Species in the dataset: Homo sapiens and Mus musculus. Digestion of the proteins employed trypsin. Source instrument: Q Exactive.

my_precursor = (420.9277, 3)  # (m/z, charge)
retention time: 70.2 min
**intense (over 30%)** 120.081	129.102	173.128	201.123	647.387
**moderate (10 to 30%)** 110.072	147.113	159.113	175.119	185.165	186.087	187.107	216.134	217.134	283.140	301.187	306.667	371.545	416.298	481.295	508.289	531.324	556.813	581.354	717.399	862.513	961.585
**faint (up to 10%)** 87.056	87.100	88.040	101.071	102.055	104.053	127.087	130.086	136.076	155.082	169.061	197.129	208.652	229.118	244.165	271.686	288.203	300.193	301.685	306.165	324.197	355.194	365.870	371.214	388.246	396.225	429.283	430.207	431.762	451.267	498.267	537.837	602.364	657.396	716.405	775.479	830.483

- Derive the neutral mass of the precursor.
  Subtract 1.00728 from the m/z and multiply the result by 3: 1259.761 Da.

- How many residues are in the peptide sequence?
  Residues: 11.

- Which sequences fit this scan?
  VSIVSKPVLYR - 0.99

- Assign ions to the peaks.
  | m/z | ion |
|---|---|
| 136.076 | imm(Y) |
| 159.113 | a_2 |
| 175.119 | y_1 |
| 187.107 | b_2 |
| 300.193 | b_3 |
| 324.197 | y_5++ |
| 388.246 | y_6++ |
| 431.762 | y_7++ |
| 451.267 | y_3 |
| 481.295 | y_8++ |
| 537.837 | y_9++ |
| 581.354 | y_10++ |
| 647.387 | y_5 |
| 775.479 | y_6 |
| 862.513 | y_7 |
| 961.585 | y_8 |
Likely co-fragmented peptide: FPGQLNADLRK (3+, m/z 420.23): y_1 147.113, y_3 416.298, b_4 430.207, y_4 531.324, y_5 602.364, y_6 716.405